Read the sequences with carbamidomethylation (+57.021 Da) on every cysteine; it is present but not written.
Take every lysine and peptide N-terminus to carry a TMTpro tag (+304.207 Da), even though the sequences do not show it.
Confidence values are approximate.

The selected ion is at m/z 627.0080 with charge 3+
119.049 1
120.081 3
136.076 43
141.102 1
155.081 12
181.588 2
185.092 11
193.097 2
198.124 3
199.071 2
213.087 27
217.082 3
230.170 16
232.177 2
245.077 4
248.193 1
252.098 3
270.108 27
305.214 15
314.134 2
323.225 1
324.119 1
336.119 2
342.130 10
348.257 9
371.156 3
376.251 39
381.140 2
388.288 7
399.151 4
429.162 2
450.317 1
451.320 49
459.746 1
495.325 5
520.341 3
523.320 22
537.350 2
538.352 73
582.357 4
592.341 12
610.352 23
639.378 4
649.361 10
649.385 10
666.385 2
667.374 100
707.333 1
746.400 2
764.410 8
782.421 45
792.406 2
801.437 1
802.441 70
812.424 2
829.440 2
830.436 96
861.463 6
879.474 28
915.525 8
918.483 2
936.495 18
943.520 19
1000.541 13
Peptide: AFSGYLGPDESK
Chance of being right: 99%
Molecular formula: C73[13C]14H133N15[15N]4O26
Monoisotopic mass: 1878.0020 Da
Matched intensity: 93%
Bond coverage: 10 of 11
Source protein: S-formylglutathione hydrolase (Esd, Q9R0P3)
Residues: 187-198
Protein's organism: Mus musculus
Residues whose order the peaks leave open: D9-E10
Ion assignments: 667.374 -> b4+, 830.436 -> b5+, 538.352 -> y2+, 802.441 -> a5+, 451.320 -> y1+, 782.421 -> y4+, 136.076 -> immonium Y, 376.251 -> b1+, 879.474 -> y5+, 270.108 -> int GPD, 213.087 -> int PD, 610.352 -> b3+, 523.320 -> b2+, 943.520 -> b6+, 936.495 -> y6+, 305.214 -> intact tag, 1000.541 -> b7+, 592.341 -> b3-H2O+, 155.081 -> int GP, 185.092 -> int PD-CO, 649.361 -> b4-H2O+, 649.385 -> y3-H2O+, 342.130 -> int PDE, 348.257 -> a1+, 915.525 -> a6+, 764.410 -> y4-H2O+, 861.463 -> y5-H2O+, 495.325 -> a2+, 639.378 -> a4+, 399.151 -> int GPDE, 582.357 -> a3+, 245.077 -> int DE, 520.341 -> y2-H2O+, 217.082 -> int ES, 120.081 -> immonium F, 429.162 -> int PDES, 812.424 -> b5-H2O+, 199.071 -> int ES-H2O, 918.483 -> y6-H2O+, 459.746 -> y6-H2O++, 324.119 -> int PDE-H2O

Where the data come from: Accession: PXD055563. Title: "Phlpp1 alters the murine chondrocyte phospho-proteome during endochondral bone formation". The sample is from Mus musculus. Recorded for this sample: material: chondrocytes; extract: total protein (unenriched); fraction: 07. The proteins had been digested by trypsin. Analysis was carried out on Orbitrap Fusion Lumos.